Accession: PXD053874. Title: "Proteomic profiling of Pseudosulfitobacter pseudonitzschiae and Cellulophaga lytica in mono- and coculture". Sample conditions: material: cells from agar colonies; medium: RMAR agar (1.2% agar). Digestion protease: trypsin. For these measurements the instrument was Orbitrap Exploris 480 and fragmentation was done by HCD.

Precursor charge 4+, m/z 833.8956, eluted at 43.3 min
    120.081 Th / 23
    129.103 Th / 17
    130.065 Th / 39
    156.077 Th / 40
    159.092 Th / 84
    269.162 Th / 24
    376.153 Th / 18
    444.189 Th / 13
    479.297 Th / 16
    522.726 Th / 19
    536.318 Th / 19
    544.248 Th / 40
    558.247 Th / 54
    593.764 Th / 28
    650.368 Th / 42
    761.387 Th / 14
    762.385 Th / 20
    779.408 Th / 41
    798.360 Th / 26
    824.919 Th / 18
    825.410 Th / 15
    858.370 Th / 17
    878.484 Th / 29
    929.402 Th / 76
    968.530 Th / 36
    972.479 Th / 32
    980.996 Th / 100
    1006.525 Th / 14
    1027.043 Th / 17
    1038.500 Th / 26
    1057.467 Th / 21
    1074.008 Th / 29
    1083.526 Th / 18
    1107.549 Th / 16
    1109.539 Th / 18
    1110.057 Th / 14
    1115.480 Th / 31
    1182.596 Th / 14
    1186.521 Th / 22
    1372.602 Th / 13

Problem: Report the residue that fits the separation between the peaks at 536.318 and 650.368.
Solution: That is a gap of 114.050, so it matches asparagine (N) (residue mass 114.043).

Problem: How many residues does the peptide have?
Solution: Residues: 29.

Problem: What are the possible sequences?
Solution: APMVHDFMWAADPDYIHDTLQVENGPLLH
Confidence in the match: 0.99
Runners-up: none found

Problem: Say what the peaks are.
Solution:
156.077  y1 +H
269.162  y2 +L
479.297  y4 +PL
536.318  y5 +G
650.368  y6 +N
779.408  y7 +E
878.484  y8 +V
1006.525  y9 +Q
980.996  y17++
1038.500  y18++ +D
1074.008  y19++ +A
1109.539  y20++ +A
798.360  b7
929.402  b8 +M
1115.480  b9 +W
558.247  b9++
1186.521  b10 +A
593.764  b10++
1372.602  b12 +AD
761.387  y7-H2O
762.385  y7-NH3
972.479  y17-NH3++
376.153  int PDY
444.189  int WAAD
120.081  immonium F
159.092  immonium W

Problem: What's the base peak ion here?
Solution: Peak m/z 980.996 -> y17++: the last 17 residues (PDYIHDTLQVENGPLLH), charge 2+.

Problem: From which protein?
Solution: Peptidase M1 membrane alanine aminopeptidase (Celly_1304, F0RH91, Cellulophaga lytica), residues 259 to 287.